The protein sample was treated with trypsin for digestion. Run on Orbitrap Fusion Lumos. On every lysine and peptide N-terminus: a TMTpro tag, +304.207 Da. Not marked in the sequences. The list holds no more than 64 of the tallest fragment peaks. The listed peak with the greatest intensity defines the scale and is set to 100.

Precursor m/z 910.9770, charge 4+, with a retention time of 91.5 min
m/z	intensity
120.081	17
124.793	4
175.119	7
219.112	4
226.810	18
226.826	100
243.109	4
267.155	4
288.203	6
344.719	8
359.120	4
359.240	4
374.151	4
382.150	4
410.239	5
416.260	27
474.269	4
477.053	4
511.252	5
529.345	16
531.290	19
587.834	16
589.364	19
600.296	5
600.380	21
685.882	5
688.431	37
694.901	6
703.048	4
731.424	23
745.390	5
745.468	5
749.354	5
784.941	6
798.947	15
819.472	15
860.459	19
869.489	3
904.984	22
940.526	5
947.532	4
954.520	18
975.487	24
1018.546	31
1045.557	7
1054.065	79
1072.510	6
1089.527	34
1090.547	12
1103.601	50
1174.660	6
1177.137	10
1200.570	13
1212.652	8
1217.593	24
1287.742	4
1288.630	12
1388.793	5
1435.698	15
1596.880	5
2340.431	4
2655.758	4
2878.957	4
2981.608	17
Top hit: GLNVMQNLLTAHPDVQAVFAQNDEMALGALR
Est. probability: 99%
Also possible: none close
Theoretical neutral mass: 3639.8826 Da
Cleavages seen: 25 of 30
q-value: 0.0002
Measured neutral mass: 3639.879 Da
Residues the ladder does not order: G1-N3, N7-L8, A11-H12, P13-D14
Labelled peaks:
ion	m/z
imm F	120.081
y1	175.119
internal FA	219.112
internal QN	243.109
y2	288.203
internal NDE	359.120
y3	359.240
internal MQN	374.151
y4	416.260
internal PDVQA	511.252
y5	529.345
b3	589.364
y11-H2O^2+	600.296
y6	600.380
b4	688.431
y7	731.424
b12^2+	798.947
b5	819.472
y8	860.459
b14^2+	904.984
b6	947.532
b15^2+	954.520
y9	975.487
b16^2+	1018.546
b17-NH3^2+	1045.557
b17^2+	1054.065
y10-NH3	1072.510
y10	1089.527
b18^2+	1103.601
b8	1174.660
b19^2+	1177.137
y11-NH3	1200.570
b20^2+	1212.652
y11	1217.593
b9	1287.742
y12	1288.630
b10	1388.793
y13	1435.698
b12	1596.880